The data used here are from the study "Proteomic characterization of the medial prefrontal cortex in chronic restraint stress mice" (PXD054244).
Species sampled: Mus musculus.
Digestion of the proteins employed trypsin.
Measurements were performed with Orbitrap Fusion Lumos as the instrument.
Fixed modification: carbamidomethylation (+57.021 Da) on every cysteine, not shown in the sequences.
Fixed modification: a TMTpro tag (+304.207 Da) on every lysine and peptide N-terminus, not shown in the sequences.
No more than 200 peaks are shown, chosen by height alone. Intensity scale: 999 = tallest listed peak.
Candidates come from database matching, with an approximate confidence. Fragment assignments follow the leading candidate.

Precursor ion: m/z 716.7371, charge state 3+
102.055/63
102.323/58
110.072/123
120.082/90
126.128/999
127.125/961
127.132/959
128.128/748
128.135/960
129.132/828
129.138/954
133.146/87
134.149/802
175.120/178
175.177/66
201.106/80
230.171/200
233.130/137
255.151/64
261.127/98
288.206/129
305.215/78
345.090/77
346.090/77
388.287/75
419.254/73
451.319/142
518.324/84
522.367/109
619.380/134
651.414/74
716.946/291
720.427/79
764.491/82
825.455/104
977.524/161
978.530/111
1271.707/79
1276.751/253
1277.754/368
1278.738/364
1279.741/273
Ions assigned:
| m/z | ion |
|---|---|
| 102.055 | imm. E |
| 120.082 | imm. F |
| 126.128 | tag reporter |
| 127.125 | tag reporter |
| 127.132 | tag reporter |
| 128.128 | tag reporter |
| 128.135 | tag reporter |
| 129.132 | tag reporter |
| 129.138 | tag reporter |
| 133.146 | tag reporter |
| 134.149 | tag reporter |
| 305.215 | whole tag |
| 419.254 | b1 |
| 451.319 | y1 |
| 518.324 | b2 |
| 522.367 | y2 |
| 619.380 | b3 |
| 651.414 | y3 |
| 720.427 | b4 |
| 764.491 | y4 |
| 977.524 | b6 |
| 978.530 | b6 M+1 |
Possible peptides:
* NVTTEQPYFIEAK	0.99
Mods: only the fixed ones
Calculated monoisotopic mass: 2147.1760 Da
Explained intensity: 73%
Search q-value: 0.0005